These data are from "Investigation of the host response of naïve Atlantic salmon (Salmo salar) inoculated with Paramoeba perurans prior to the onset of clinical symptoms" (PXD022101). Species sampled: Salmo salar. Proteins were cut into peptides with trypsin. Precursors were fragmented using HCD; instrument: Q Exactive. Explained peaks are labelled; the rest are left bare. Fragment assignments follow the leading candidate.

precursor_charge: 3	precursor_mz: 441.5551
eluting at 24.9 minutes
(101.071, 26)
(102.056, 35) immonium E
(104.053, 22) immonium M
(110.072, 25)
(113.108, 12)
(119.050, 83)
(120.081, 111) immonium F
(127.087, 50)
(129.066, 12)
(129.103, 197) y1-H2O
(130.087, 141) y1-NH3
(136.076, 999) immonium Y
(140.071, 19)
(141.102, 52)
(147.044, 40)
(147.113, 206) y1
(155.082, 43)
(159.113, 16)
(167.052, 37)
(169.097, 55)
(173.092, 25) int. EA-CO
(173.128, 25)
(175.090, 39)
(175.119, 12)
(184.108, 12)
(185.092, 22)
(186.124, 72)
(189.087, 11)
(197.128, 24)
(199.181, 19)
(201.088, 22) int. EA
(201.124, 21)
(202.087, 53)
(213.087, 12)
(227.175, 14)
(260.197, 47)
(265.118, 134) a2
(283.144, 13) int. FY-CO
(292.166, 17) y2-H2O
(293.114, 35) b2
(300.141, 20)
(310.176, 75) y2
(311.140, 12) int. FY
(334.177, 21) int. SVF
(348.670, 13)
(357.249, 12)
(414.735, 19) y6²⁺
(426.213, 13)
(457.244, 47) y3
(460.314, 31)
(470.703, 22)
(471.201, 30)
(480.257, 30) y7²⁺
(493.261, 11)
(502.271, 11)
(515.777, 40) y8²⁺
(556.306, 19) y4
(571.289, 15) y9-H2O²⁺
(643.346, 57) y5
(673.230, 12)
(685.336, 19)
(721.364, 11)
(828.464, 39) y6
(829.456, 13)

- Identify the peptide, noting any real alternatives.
  YEAMK[Carbamidomethyl]SVFYK (90%)